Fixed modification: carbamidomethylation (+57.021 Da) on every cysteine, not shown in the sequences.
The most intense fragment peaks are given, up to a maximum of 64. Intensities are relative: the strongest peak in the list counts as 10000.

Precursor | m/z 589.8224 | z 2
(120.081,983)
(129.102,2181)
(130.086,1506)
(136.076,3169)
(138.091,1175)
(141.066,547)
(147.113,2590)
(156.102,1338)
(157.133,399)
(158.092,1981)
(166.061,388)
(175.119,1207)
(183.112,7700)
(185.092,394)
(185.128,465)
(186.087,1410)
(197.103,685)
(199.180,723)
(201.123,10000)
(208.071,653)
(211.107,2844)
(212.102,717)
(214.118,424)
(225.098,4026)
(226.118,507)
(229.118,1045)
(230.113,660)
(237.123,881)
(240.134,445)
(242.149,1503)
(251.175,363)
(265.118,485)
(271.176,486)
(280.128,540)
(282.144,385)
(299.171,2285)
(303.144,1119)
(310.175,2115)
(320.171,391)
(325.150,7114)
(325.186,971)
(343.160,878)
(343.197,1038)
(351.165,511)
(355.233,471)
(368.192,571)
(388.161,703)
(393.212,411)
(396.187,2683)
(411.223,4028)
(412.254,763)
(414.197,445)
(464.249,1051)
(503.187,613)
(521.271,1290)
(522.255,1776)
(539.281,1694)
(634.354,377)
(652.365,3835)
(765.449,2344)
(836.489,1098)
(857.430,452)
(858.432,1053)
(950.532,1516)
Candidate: EVNALLQTYK (0.99)
Mods: none
Calculated mass: 1177.6343 Da
Error: -3.4 ppm
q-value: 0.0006
Neutral mass: 1177.630 Da
Order taken from the database: E1-V2
Labelled peaks: 129.102 is y1-H2O, 130.086 is y1-NH3, 136.076 is Y immonium, 147.113 is y1, 157.133 is internal AL-CO, 158.092 is internal NA-CO, 185.128 is internal AL, 186.087 is internal NA, 201.123 is a2, 211.107 is b2-H2O, 212.102 is internal QT-H2O, 214.118 is internal VN, 229.118 is b2, 230.113 is internal QT, 237.123 is internal TY-CO, 242.149 is internal LQ, 265.118 is internal TY, 299.171 is internal NAL, 310.175 is y2, 325.150 is b3-H2O, 325.186 is internal LQT-H2O, 343.160 is b3, 343.197 is internal LQT, 355.233 is internal LLQ, 393.212 is y3-H2O, 396.187 is b4-H2O, 411.223 is y3, 412.254 is internal NALL, 414.197 is b4, 521.271 is y4-H2O, 522.255 is y4-NH3, 539.281 is y4, 634.354 is y5-H2O, 652.365 is y5, 765.449 is y6, 836.489 is y7, 950.532 is y8

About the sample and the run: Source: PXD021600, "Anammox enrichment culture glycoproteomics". The study covers Candidatus Kuenenia stuttgartensis and Candidatus Brocadia sapporoensis. Recorded for this sample: material: enrichment culture biomass. Peptides were produced with trypsin as the protease. Instrument = Q Exactive; fragmentation = HCD.